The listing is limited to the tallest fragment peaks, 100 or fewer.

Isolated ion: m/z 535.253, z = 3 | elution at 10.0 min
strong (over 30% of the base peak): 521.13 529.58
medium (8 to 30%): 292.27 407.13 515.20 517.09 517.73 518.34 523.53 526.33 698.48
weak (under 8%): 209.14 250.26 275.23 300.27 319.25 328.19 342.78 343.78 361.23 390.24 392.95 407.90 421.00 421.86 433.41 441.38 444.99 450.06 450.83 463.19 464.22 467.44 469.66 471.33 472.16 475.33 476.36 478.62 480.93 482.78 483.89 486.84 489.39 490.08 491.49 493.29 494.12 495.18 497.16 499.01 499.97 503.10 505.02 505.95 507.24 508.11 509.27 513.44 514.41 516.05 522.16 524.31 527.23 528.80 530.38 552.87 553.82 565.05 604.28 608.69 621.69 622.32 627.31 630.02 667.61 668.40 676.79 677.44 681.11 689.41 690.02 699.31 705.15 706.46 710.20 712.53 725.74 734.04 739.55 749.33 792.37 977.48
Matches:
1. HAHSGHGQSTQ[+0.9840]RGSR | 50%
2. HAHSGHGQSTQR[+0.9840]GSR | 45%
The doubt is over which residue is modified.
Source protein: Filaggrin-2 (FLG2, Q5D862); Protein positions: 2082-2096; Protein's organism: Homo sapiens
Peak identities (best match):
b2+ 209.14
y3+ 319.25
b7++ 342.78
b8++ 407.13
y4+ 475.33
y9++ 489.39
precursor-H2O+++ 529.58
y5+ 604.28
b6+ 627.31
y12++ 630.02
y13++ 698.48
y14++ 734.04
y7+ 792.37

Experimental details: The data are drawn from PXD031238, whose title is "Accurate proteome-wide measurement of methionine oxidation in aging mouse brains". Sample origin: Mus musculus. Cortex lysed in SDS/TEAB, oxidized with 18O or 16O H2O2, reduced, alkylated, S-trap trypsin digest; light/heavy titration mixes, high-pH C18 spin fractionation; nanoLC C18 on Orbitrap Fusion Lumos, DDA with ion-trap CID MS2. Sample conditions: strain: C57BL/6; material: brain cortex. Proteolysis was carried out with trypsin. The fragmentation method was CID, and the measurements were made on Orbitrap Fusion Lumos. Fragment tolerance: 0.5 m/z.